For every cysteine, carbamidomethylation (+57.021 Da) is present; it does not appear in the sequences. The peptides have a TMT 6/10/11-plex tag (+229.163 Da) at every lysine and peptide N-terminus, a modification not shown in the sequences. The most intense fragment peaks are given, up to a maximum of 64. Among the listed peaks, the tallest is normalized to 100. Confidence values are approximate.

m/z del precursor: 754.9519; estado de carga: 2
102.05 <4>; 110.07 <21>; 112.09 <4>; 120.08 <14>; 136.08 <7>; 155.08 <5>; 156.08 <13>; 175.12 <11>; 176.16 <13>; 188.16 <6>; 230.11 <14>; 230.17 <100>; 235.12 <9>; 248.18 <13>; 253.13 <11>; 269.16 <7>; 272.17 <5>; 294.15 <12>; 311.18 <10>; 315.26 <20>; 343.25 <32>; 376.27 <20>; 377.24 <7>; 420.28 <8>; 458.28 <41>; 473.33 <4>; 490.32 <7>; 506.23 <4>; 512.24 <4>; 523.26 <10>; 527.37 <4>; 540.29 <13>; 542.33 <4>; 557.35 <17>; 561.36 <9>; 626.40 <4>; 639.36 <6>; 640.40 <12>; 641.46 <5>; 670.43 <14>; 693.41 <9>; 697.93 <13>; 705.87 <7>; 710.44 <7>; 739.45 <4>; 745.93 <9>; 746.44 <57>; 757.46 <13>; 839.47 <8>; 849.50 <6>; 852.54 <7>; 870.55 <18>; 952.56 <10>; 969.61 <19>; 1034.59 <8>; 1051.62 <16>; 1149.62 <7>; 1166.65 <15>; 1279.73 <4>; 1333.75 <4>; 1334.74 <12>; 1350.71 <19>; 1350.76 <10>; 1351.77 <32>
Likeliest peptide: IDVISLVPGRPN 0.99
Chemical formula: C65[13C]4H118N17[15N]O19 | Explained intensity: 57% | Cleavages seen: 8 of 11 | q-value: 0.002 | From protein: VWFA domain-containing protein (NEMVEDRAFT_v1g207953, A7S7E3) | Residues: 4502-4513 | Specificity: one end was not made by the enzyme | Order not fixed by the main ion series: P8-R10, P11-N12
Interpreted peaks:
imm R-NH3 112.09
int. PG 155.08
y2 230.11
cleaved tag 230.17
int. PGR 311.18
a1 315.26
b1 343.25
b2 458.28
y5-NH3 523.26
y5 540.29
b3 557.35
y6 639.36
b10^2+ 640.40
b4 670.43
b5-H2O 739.45
precursor-NH3^2+ 746.44
b5 757.46
y8 839.47
b6-H2O 852.54
b6 870.55
y9 952.56
b7 969.61
y10-NH3 1034.59
y10 1051.62
y11-NH3 1149.62
y11 1166.65

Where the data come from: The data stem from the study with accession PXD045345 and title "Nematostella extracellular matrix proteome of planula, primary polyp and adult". Species sampled: Nematostella vectensis. Conditions of this sample: material: decellularized mesoglea (extracellular matrix). Enzymatic digestion was performed using trypsin. MS used: Q Exactive.